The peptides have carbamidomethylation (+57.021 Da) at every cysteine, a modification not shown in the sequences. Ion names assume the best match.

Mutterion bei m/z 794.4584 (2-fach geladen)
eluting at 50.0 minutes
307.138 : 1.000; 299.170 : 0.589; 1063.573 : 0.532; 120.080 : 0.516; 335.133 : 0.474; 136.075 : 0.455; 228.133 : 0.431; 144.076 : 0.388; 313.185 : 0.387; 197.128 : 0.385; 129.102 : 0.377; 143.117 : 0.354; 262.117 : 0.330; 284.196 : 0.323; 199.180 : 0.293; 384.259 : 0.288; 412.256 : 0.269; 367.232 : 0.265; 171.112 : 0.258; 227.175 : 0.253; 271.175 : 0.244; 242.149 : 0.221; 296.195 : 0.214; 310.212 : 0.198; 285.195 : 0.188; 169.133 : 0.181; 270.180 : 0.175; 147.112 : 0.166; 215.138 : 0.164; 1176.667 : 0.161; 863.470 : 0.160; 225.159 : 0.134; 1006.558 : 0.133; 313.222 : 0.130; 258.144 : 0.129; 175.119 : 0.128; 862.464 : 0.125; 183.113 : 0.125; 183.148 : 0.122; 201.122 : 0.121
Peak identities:
| m/z | ion |
|---|---|
| 147.112 | y1 +K |
| 1006.558 | y9 |
| 1063.573 | y10 +G |
| 1176.667 | y11 +I |
| 171.112 | b2 +IG |
| 270.180 | b3 +V |
| 412.256 | b5 +AA |
| 129.102 | y1-18 |
| 143.117 | a2 |
| 384.259 | a5 |
| 228.133 | internal GVA |
| 242.149 | internal VAA |
| 299.170 | internal GVAA |
| 313.185 | internal AAIG |
| 120.080 | imm(F) |
Candidate: IGVAAIGGAFTEQILK - 90%
Mass error: -0.6 ppm | Share of listed intensity explained: 43% | Bond coverage: 6 of 15 | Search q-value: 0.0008

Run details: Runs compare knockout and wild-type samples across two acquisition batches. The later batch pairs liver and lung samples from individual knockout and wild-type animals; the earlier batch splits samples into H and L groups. Proteins were subjected to digestion with trypsin. These are HCD spectra.